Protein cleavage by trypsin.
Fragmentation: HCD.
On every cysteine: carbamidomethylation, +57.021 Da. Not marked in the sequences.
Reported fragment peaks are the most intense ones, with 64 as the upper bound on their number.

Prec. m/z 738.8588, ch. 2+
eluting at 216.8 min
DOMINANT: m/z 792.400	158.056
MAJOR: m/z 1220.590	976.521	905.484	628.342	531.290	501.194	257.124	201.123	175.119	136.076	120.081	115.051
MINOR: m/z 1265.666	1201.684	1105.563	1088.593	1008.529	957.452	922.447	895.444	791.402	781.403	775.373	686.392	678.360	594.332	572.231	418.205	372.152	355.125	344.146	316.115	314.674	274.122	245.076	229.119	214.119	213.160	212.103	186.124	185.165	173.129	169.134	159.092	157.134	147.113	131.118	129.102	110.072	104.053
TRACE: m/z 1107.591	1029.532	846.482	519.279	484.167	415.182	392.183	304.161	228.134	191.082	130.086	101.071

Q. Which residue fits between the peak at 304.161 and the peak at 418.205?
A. Subtraction gives 114.044, which matches the residue mass of asparagine (N) (114.043).

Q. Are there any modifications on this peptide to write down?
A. Yes. The peptide carries the following: carbamylation on the N-terminus.

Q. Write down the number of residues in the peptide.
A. Residue count: 12.

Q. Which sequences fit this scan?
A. [Carbamyl]-NVDEAINFINER, probability 0.99

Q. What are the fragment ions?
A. 120.081 [Imm-F], 158.056 [b1], 175.119 [y1], 228.134 [internal IN], 245.076 [internal DE], 257.124 [b2], 304.161 [y2], 316.115 [internal DEA], 344.146 [internal VDE], 355.125 [b3-NH3], 372.152 [b3], 415.182 [internal VDEA], 418.205 [y3], 484.167 [b4-NH3], 501.194 [b4], 531.290 [y4], 572.231 [b5], 678.360 [y5], 775.373 [y6-NH3], 792.400 [y6], 905.484 [y7], 976.521 [y8], 1105.563 [y9], 1220.590 [y10]

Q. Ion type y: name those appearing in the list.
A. y1, y2, y3, y4, y5, y6, y7, y8, y9 and y10.

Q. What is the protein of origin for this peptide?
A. Aldehyde dehydrogenase family 3 member A2 (ALDH3A2, P51648), residues 344 to 355.

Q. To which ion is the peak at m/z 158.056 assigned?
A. m/z 158.056 = b1; the first residue (N), charge 1+.